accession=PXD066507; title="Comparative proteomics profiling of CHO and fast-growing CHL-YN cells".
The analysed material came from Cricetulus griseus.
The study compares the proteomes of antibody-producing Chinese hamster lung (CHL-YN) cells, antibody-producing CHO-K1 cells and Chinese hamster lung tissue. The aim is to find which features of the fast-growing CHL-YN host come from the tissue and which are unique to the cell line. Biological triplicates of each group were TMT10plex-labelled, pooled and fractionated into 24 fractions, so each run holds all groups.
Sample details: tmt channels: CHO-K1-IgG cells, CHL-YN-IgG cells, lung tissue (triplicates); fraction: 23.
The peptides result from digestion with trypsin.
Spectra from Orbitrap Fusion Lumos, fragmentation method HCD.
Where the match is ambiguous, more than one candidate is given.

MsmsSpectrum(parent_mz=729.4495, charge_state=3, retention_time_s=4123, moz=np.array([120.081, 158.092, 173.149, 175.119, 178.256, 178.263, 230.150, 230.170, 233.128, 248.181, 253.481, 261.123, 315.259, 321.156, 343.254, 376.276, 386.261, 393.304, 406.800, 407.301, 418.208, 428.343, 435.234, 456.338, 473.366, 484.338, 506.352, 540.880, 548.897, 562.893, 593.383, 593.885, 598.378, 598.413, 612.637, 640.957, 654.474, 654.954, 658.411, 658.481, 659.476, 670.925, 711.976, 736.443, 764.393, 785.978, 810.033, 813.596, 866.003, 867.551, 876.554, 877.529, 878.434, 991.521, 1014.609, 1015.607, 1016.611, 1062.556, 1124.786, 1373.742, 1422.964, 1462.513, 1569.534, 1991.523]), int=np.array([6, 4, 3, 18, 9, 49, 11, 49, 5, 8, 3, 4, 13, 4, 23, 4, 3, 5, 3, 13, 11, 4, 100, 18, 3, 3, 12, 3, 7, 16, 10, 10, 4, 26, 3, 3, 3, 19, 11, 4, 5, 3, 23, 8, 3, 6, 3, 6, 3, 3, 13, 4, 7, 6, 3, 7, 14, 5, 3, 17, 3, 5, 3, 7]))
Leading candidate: [TMT6plex]-LLK[TMT6plex]PTLALNLTDPYR
Match probability: 99%
PTMs: a TMT 6/10/11-plex tag on the N-terminus and a TMT 6/10/11-plex tag on K3; Calculated monoisotopic mass: 2185.3240 Da; Mass error: +1.2 ppm; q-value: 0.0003; From protein: Transcription factor JunB (Junb, A0A061I8X3); Position in protein: 34-48; Organism: Cricetulus griseus
Assigned peaks:
y1+	175.12
y3+	435.23
y6+	764.39
y7+	878.43
y8+	991.52
y9+	1062.56
y12+	1373.74
y13++	866.00
b1+	343.25
b2+	456.34
b3+	813.60
b3++	407.30
b5++	506.35
b6+	1124.79
b6++	562.89
b7++	598.41
b8++	654.95
b9++	711.98
b12++	876.55
y1-NH3+	158.09
y2-NH3+	321.16
y3-NH3+	418.21
b11-H2O++	810.03
b12-H2O++	867.55
a1+	315.26
a2+	428.34
PY-CO internal	233.13
PY internal	261.12
whole tag	230.17